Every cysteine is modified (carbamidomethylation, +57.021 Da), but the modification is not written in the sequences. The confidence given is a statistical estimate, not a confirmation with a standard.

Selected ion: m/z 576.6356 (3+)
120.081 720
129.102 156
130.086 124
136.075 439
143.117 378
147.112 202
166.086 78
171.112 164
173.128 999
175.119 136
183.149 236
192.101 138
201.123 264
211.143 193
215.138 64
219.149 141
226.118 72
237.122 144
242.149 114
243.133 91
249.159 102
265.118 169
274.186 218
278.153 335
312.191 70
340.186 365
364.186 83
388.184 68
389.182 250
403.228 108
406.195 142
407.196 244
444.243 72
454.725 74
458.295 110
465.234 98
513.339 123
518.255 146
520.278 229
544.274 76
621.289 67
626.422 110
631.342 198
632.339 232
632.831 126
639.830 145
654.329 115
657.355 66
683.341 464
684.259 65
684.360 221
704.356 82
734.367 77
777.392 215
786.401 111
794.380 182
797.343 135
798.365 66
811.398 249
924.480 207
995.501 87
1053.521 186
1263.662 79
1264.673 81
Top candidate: SIYTPLELQYIEMK
Conf.: 99%
Mods: none
Molecular formula: C80H126N16O24S
Precursor mass error: -0.1 ppm
Backbone bonds with an ion: 11 of 13
Protein match: DNA mismatch repair protein Msh3 (MSH3, P20585)
Residues: 227-240
Order not fixed by the main ion series: S1-I2, P5-L6
Identified fragments: {"y1": 147.112, "y2": 278.153, "y3": 407.196, "y4": 520.278, "y5": 683.341, "y6": 811.398, "y7": 924.480, "y8": 1053.521, "y10": 1263.662, "y10++": 632.339, "b2": 201.123, "b3": 364.186, "b4": 465.234, "y1-H2O": 129.102, "y1-NH3": 130.086, "y3-H2O": 389.182, "y6-NH3": 794.380, "b5-H2O": 544.274, "b6-H2O": 657.355, "b7-H2O": 786.401, "a2": 173.128, "internal PL-CO": 183.149, "internal PL": 211.143, "internal LE-CO": 215.138, "internal YT-CO": 237.122, "internal LQ": 242.149, "internal LE": 243.133, "internal YT": 265.118, "internal TPL": 312.191, "internal PLE": 340.186, "internal YIE-H2O": 388.184, "internal YIE": 406.195, "Y immonium": 136.075, "y10 13C": 1264.673}

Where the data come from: In terms of species, the sample is from Homo sapiens. Digestion of the proteins employed trypsin. Precursor fragmentation: HCD.